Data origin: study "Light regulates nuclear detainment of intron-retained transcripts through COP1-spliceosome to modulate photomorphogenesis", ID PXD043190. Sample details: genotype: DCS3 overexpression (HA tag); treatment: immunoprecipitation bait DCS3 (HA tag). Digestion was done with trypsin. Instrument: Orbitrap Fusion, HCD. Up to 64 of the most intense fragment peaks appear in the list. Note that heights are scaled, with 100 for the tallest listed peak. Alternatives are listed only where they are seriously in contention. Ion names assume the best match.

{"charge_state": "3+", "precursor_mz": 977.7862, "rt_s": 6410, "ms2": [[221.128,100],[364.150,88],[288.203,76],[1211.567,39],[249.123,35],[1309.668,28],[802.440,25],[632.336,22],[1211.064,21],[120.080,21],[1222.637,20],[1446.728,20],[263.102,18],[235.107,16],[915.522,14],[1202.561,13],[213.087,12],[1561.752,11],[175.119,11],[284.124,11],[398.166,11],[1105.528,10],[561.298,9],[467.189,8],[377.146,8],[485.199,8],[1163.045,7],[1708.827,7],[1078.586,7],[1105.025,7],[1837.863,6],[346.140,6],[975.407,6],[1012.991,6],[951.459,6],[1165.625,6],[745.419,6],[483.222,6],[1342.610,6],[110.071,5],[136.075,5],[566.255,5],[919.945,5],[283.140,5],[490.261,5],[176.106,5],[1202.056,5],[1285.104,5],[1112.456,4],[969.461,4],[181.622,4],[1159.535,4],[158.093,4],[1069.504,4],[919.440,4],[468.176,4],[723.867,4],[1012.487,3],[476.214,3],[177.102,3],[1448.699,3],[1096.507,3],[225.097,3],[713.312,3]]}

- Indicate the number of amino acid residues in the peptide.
  27 amino acid residues.

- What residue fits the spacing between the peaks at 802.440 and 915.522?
  For a gap of 113.082, the match is leucine or isoleucine (L/I), with residue mass 113.084.

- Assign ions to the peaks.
  - 175.12: y1
- 288.20: y2
- 490.26: y4
- 561.30: y5
- 632.34: y6
- 745.42: y7
- 802.44: y8
- 915.52: y9
- 1078.59: y10
- 1165.63: y11
- 1222.64: y12
- 1309.67: y13
- 1446.73: y14
- 723.87: y14^2+
- 1561.75: y15
- 1708.83: y16
- 1837.86: y17
- 919.44: y17^2+
- 1012.49: y19^2+
- 1069.50: y20^2+
- 1105.03: y21^2+
- 1211.06: y23^2+
- 249.12: b2
- 364.15: b3
- 158.09: y1-NH3
- 1096.51: y21-NH3^2+
- 1202.06: y23-H2O^2+
- 1202.56: y23-NH3^2+
- 346.14: b3-H2O
- 221.13: a2
- 213.09: int. PD
- 225.10: int. HS
- 235.11: int. FD-CO
- 263.10: int. FD
- 284.12: int. PDA
- 398.17: int. PDAN
- 485.20: int. PDANS
- 110.07: imm. H
- 120.08: imm. F
- 136.08: imm. Y
- 919.95: y17^2+ iso1
- 1012.99: y19^2+ iso1
- 1105.53: y21^2+ iso1
- 1211.57: y23^2+ iso1

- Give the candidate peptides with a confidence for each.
  TFDFPDANSVEFDHSGSYLGIAASDIR (0.99)

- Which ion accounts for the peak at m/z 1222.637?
  The peak at m/z 1222.637 comes from y12, that is, the last 12 residues (GSYLGIAASDIR), charge 1+.